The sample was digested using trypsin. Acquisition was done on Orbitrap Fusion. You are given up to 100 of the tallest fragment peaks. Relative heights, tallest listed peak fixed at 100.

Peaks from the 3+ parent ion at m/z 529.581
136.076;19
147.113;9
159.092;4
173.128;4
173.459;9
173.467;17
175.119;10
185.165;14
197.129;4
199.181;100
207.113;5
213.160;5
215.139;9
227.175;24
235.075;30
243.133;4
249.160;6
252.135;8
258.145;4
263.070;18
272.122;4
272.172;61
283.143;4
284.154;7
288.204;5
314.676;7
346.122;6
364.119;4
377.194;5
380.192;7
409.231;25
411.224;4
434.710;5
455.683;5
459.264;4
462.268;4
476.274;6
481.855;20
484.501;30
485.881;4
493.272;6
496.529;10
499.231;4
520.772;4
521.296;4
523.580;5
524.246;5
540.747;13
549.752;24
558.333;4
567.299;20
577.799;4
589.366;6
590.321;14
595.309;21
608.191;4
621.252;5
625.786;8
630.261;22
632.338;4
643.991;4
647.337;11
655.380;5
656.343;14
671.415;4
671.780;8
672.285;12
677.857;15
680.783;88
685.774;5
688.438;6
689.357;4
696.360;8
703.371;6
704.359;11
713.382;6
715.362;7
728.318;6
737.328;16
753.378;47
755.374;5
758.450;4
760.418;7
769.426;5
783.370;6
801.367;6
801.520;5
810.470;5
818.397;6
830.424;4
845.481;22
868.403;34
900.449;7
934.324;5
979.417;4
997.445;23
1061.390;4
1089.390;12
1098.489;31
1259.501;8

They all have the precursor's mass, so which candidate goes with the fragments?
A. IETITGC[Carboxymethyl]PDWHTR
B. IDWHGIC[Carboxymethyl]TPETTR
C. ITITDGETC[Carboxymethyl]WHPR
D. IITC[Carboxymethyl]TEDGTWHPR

The peptide is IITC[Carboxymethyl]TEDGTWHPR (D). Ion matches (b and y): 4 for A, 3 for B, 8 for C and 18 for D.

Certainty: 99%
Marked peaks: 175.119 -> y1, 272.172 -> y2, 409.231 -> y3, 595.309 -> y4, 696.360 -> y5, 753.378 -> y6, 377.194 -> y6^2, 868.403 -> y7, 434.710 -> y7^2, 997.445 -> y8, 499.231 -> y8^2, 1098.489 -> y9, 549.752 -> y9^2, 1259.501 -> y10, 630.261 -> y10^2, 680.783 -> y11^2, 737.328 -> y12^2, 227.175 -> b2, 540.747 -> y9-H2O^2, 621.252 -> y10-H2O^2, 671.780 -> y11-H2O^2, 728.318 -> y12-H2O^2, 199.181 -> a2, 523.580 -> parent-H2O^3, 197.129 -> int(IT-H2O), 215.139 -> int(IT), 235.075 -> int(TC[Carboxymethyl]-CO), 263.070 -> int(TC[Carboxymethyl]), 346.122 -> int(TED), 364.119 -> int(TC[Carboxymethyl]T), 159.092 -> imm(W), 672.285 -> y11-H2O^2 isotope
Likely also present: LEHLYLNNNSIEK (3+, m/z 529.61): 147.113 -> y1, 243.133 -> b2, 380.192 -> b3, 476.274 -> y4, 656.343 -> b5, 704.359 -> y6, 769.426 -> b6, 818.397 -> y7